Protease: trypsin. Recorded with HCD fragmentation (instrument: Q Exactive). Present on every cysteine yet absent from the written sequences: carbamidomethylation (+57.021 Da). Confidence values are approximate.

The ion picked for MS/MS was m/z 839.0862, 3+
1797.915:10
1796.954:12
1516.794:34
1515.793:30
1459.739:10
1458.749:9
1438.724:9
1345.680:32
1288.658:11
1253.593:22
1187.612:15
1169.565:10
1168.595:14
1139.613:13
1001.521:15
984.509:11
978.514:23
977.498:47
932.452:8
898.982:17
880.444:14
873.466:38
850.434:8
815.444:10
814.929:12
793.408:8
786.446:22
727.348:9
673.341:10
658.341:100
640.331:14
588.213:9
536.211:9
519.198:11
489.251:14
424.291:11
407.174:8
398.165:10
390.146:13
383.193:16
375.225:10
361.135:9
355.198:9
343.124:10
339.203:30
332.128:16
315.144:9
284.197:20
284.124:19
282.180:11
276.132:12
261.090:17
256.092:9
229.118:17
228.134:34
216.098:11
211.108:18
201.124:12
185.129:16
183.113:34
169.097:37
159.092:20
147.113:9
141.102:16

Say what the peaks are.
147.113	y1 +K
375.225	y3 +VE
658.341	y6 +PGE
786.446	y7 +K
873.466	y8 +S
1001.521	y9 +Q
1187.612	y10 +W
1288.658	y11 +T
1345.680	y12 +G
673.341	y12++
1458.749	y13 +L
1515.793	y14 +G
814.929	y15++ +I
1796.954	y17 +PA
898.982	y17++
228.134	b2 +LN
640.331	y6-H2O
984.509	y9-NH3
211.108	b2-NH3
282.180	int. PAI
284.124	int. PGE
284.197	int. IGL
339.203	int. PAIG
361.135	int. TGDS
383.193	int. PGEV
159.092	imm(W)
1516.794	y14 isotope

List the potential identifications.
{"LNTGDSMPAIGLGTWQSKPGEVEK": "99%"}

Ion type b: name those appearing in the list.
b2.

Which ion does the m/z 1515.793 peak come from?
m/z 1515.793 = y14; the last 14 residues (GLGTWQSKPGEVEK), charge 1+.

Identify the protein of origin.
Glycerol 2-dehydrogenase (NADP(+)) (MMYC01_204901, A0A175W6C4), residues 13 to 36.

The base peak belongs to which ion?
That peak, m/z 658.341, is y6: the last 6 residues (PGEVEK), charge 1+.